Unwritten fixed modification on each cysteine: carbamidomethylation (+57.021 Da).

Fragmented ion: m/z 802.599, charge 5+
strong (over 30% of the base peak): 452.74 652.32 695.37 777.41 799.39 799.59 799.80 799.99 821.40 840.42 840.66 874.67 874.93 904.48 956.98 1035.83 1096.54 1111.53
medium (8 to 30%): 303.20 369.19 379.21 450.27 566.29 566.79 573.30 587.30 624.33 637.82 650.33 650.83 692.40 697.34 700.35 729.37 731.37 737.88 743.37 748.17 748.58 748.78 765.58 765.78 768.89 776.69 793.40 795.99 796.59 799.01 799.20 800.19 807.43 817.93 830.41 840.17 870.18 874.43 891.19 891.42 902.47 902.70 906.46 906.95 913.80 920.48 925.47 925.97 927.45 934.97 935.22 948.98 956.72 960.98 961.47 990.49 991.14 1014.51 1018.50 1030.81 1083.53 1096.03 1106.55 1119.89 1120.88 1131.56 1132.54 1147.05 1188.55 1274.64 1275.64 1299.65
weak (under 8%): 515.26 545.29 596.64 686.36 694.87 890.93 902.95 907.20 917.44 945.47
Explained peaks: {"y3": 303.20, "y4": 450.27, "y6": 692.40, "y7": 807.43, "y8": 904.48, "y8^2": 452.74, "y14^3": 545.29, "y15^2": 874.93, "y16^2": 925.47, "y17^2": 960.98, "y18^2": 1018.50, "y20^2": 1111.53, "y21^2": 1147.05, "y31^3": 1119.89, "b4": 515.26, "b5": 652.32, "b14^2": 777.41, "b16^3": 596.64, "b22^2": 1188.55, "b25^3": 917.44, "b28^3": 1035.83, "b3-H2O": 369.19, "b6-H2O": 731.37, "b14-NH3^2": 768.89, "a5": 624.33, "p-NH3^5": 799.20, "int. IQH": 379.21, "y16^2 13C": 925.97}
Proposed peptides:
  WSIQHPGGQRVIGHYAGEDATDAFRAFHPDLEFVGK [highly likely]
Molecular formula: C182H262N52O52
Cleavages seen: 16 of 35
From protein: Acyl-CoA 6-desaturase (FADS2, O95864)
Protein's organism: Homo sapiens
Observed mass: 4007.959 Da
Residues the ladder does not order: W1-Q4, P6-H14, G17-E18, A23-R25, A26-H28, L31-E32, V34-K36

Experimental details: Source species: Homo sapiens. Recorded for this sample: strain: U2OS; treatment: hydroxyurea; time: 2 h; extract: His10-SUMO-2 conjugate purification (denaturing). Proteolytic enzyme: trypsin. Fragmentation: HCD.